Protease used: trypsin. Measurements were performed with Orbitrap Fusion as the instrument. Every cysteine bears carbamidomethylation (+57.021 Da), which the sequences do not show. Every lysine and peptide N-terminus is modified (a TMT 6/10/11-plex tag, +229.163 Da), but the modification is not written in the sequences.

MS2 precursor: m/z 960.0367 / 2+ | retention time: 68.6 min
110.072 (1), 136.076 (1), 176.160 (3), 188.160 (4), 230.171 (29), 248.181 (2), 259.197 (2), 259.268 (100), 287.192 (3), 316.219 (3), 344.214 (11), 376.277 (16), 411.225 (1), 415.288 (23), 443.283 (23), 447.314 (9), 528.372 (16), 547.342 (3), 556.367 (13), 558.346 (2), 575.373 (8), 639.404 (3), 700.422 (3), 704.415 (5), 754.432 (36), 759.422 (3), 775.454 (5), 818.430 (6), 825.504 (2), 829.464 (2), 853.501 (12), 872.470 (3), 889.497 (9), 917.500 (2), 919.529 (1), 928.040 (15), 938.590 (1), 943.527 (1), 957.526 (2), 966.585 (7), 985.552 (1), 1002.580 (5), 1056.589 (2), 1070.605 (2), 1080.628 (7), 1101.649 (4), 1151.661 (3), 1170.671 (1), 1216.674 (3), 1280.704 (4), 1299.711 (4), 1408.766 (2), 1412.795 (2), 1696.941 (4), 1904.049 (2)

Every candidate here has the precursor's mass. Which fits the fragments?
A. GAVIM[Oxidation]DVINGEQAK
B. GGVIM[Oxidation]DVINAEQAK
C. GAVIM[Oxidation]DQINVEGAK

B, GGVIM[Oxidation]DVINAEQAK. In terms of matched b and y ions, the counts are 5 for A, 15 for B and 3 for C.

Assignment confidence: firm
Assignments:
230.171	intact tag
259.197	a1
287.192	b1
316.219	a2
344.214	b2
376.277	y1
415.288	a3
443.283	b3
447.314	y2
528.372	a4
556.367	b4
558.346	y3-NH3
575.373	y3
639.404	b5-CH4SO
704.415	y4
754.432	b6-CH4SO
775.454	y5
818.430	b6
853.501	b7-CH4SO
872.470	y6-NH3
889.497	y6
917.500	b7
928.040	precursor-CH4SO(2+)
966.585	b8-CH4SO
985.552	y7-NH3
1002.580	y7
1080.628	b9-CH4SO
1101.649	y8
1151.661	b10-CH4SO
1216.674	y9
1280.704	b11-CH4SO
1299.711	y10-CH4SO
1408.766	b12-CH4SO
1412.795	y11-CH4SO